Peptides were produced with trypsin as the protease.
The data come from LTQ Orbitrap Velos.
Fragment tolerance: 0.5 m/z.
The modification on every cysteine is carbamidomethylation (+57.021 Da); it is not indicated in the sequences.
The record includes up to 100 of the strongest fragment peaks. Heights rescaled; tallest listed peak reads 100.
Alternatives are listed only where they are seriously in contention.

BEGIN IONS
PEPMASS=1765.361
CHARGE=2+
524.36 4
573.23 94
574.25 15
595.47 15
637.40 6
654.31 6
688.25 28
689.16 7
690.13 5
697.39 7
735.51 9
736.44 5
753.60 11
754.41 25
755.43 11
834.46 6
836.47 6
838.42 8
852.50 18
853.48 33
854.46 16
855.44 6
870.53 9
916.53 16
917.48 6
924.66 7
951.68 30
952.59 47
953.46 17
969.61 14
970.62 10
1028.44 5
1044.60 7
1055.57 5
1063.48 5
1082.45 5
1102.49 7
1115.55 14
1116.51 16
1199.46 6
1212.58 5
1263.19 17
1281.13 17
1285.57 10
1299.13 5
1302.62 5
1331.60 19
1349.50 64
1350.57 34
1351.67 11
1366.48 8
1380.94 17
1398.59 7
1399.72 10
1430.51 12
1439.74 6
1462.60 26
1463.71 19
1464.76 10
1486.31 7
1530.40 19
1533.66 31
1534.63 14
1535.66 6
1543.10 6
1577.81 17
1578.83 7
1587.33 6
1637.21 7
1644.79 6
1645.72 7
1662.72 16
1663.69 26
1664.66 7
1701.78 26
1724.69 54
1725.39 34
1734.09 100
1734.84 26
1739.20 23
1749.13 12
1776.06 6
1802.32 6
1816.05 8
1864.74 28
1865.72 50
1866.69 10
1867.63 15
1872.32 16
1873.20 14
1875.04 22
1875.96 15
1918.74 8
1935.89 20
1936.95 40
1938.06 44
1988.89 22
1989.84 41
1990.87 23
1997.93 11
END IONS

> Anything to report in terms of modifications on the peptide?
Yes. To report: oxidation on M23.

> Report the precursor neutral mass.
Take the m/z, subtract 1.00728, multiply what remains by 2, and you get 3528.707 Da.

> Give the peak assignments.
y5 = 573.23, y6 +D = 688.25, y9 +QEV = 1044.60, y10 +A = 1115.55, y12 +SM[+15.9949] = 1349.50, y13 +L = 1462.60, y14 +A = 1533.66, y15 +E = 1662.72, y17 +TT = 1864.74, y18 +A = 1935.89, y20++ +DI = 1082.45, y24++ = 1281.13, y28++ = 1486.31, y32++ = 1701.78, b8 = 870.53, b9 +V = 969.61, y12-H2O = 1331.60, y15-H2O = 1644.79, y15-NH3 = 1645.72, y18-NH3 = 1918.74, b6-H2O = 654.31, b7-NH3 = 754.41, b8-H2O = 852.50, b8-NH3 = 853.48, b9-NH3 = 952.59, b15-NH3 = 1577.81, y5 iso1 = 574.25, y6 iso1 = 689.16, b7-NH3 iso1 = 755.43, b8-NH3 iso1 = 854.46, b9-NH3 iso1 = 953.46, b9 iso1 = 970.62, y12 iso1 = 1350.57, y14 iso1 = 1534.63, b15-NH3 iso1 = 1578.83

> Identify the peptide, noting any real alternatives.
QETISLVVVPSNVDIATTEALSM[+15.9949]AQEVDPEGDR
Chance of being right: 0.99
Other candidates: none

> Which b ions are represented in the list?
b8 and b9.

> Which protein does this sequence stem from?
Interferon-induced GTP-binding protein Mx1 (MX1, P20591), residues 209 to 241.

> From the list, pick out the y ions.
y5, y6, y9, y10, y12, y13, y14, y15, y17, y18, y20, y24, y28 and y32.

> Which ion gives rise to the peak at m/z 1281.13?
The ion observed at m/z 1281.13 is y24++. It represents the last 24 residues (PSNVDIATTEALSMAQEVDPEGDR), charge 2+.